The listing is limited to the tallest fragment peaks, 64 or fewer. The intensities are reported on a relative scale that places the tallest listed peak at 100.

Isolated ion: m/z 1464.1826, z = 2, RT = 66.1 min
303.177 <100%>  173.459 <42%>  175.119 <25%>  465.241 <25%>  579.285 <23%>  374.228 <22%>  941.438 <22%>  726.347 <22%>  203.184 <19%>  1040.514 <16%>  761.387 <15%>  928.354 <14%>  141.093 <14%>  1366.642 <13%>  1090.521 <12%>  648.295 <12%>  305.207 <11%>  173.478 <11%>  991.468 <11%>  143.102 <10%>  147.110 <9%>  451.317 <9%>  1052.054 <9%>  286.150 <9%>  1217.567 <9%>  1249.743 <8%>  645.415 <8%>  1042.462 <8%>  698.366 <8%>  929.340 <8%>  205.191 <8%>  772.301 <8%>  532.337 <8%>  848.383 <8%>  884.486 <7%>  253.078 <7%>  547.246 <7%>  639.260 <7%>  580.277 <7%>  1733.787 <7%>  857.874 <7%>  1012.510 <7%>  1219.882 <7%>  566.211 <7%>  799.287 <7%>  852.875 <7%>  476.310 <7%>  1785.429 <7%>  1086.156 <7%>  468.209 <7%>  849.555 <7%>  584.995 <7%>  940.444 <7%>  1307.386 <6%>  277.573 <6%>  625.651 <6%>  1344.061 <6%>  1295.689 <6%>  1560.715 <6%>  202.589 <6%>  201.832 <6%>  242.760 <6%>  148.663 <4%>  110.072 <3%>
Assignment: (itraq8)-C(cam)NFTNVQETYFEVTELTEDQR
Match probability: 0.99
Chemical formula: C119[13C]7H191N32[15N]O45S | Precursor mass error: -3.1 ppm | Matched intensity: 45% | Cleavages seen: 13 of 20 | Neutral mass: 2926.351 Da
Annotation:
| m/z | ion |
|---|---|
| 175.12 | y1 |
| 303.18 | y2 |
| 547.25 | y4 |
| 648.30 | y5 |
| 761.39 | y6 |
| 991.47 | y8 |
| 1090.52 | y9 |
| 1366.64 | y11 |
| 465.24 | b1 |
| 579.29 | b2 |
| 726.35 | b3 |
| 941.44 | b5 |
| 1040.51 | b6 |
| 286.15 | y2-NH3 |
| 1042.46 | y17-NH3++ |
| 698.37 | a3 |
| 1012.51 | a6 |

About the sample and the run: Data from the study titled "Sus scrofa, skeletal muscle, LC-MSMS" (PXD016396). organism=Sus scrofa domesticus. The digesting enzyme was trypsin. Instrument: Orbitrap Fusion, HCD.